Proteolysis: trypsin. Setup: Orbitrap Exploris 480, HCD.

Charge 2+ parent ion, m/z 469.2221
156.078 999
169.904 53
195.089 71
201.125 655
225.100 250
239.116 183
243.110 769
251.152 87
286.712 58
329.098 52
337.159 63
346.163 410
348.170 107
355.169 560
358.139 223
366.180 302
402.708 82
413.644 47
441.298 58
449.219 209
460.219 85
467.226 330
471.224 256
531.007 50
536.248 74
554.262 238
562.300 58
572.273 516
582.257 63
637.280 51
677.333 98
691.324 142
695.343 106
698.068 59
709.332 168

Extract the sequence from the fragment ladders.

A neutral mass of 936.430 Da follows from the precursor at m/z 469.2221 with charge 2+.

Stepping through the y ions from the C-terminus, beginning from water plus a proton (19.018):
y1 156.078: +137.060 = H
y2 243.110: +87.032 = S
y3 358.139: +115.029 = D
y4 471.224: +113.085 = L/I
y5 572.273: +101.049 = T
y6 709.332: +137.059 = H
MH+ exceeds the last y ion by 228.10, corresponding to a gap consistent with D + L/I, or E + V, or M + P, or N + N

b series, read from the N-terminus, starting from a proton (1.007):
b? 366.180: +365.173 = a gap (residues unknown)
b? 467.226: +101.046 = T
b? 695.343: +228.117 = a gap consistent with D + L/I, or E + V
Subtracting water and the last b ion from MH+: 224.08 = a gap consistent with H + S

Partial sequence: [228.10]HTLDSH. L = Leu or Ile.

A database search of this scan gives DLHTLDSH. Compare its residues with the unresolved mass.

- DL: calculated 228.111, observed 228.10
Peptide mass: 936.430 Da (calculated).

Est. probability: 99%
Explained peaks:
156.078	y_1
201.125	a_2
225.100	y_2-H2O
239.116	HT internal
243.110	y_2
251.152	LH internal
346.163	y_6-H2O²⁺
355.169	y_6²⁺
358.139	y_3
366.180	b_3
402.708	y_7-H2O²⁺
449.219	b_4-H2O
460.219	precursor-H2O²⁺
467.226	b_4
471.224	y_4
554.262	y_5-H2O
562.300	b_5-H2O
572.273	y_5
677.333	b_6-H2O
691.324	y_6-H2O
695.343	b_6
709.332	y_6